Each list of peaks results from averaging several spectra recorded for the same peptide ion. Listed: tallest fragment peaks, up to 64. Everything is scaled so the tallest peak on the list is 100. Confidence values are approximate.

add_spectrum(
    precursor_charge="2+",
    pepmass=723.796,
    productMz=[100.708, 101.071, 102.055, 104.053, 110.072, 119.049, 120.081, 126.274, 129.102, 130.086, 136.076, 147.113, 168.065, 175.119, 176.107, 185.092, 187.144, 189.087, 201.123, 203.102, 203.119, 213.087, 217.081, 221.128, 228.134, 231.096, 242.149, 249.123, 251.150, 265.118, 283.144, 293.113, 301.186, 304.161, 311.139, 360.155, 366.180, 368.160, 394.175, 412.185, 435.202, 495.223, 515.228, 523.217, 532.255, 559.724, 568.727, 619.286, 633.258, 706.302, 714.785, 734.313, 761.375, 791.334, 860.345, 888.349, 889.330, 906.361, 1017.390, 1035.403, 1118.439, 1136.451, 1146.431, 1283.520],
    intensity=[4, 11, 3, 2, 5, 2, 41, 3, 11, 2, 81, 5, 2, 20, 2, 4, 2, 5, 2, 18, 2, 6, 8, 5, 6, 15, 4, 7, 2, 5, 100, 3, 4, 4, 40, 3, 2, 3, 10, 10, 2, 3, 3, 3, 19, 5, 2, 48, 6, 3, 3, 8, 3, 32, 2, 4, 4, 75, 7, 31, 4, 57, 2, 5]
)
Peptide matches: {"YFTEN(+0.98)GDSPMER": "99%"}
Formula: C61H87N15O24S
Monoisotopic mass: 1445.5769 Da
Bonds covered: 11 of 11
Source protein: Poly(A) polymerase I (pcnB, P0ABF1)
Protein positions: 282-293
Organism: Escherichia coli
Order not shown by the fragments: none
Annotation: imm. E at 102.055 | imm. M at 104.053 | imm. F at 120.081 | imm. Y at 136.076 | y1 at 175.119 | int. SP at 185.092 | int. TE-CO at 203.102 | int. TE-H2O at 213.087 | int. FT-CO at 221.128 | int. TE at 231.096 | int. FT at 249.123 | a2 at 283.144 | y2 at 304.161 | b2 at 311.139 | b3-H2O at 394.175 | b3 at 412.185 | y3 at 435.202 | y4-NH3 at 515.228 | b4-H2O at 523.217 | y4 at 532.255 | y10-H2O 2+ at 559.724 | y10 2+ at 568.727 | y5 at 619.286 | y11-H2O 2+ at 633.258 | precursor-H2O 2+ at 714.785 | y6 at 734.313 | y7 at 791.334 | y8-H2O at 888.349 | y8-NH3 at 889.330 | y8 at 906.361 | y9-H2O at 1017.390 | y9 at 1035.403 | y10-H2O at 1118.439 | y10 at 1136.451 | y11 at 1283.520

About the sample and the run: Organism(s): Escherichia coli. The spectra were recorded with HCD fragmentation.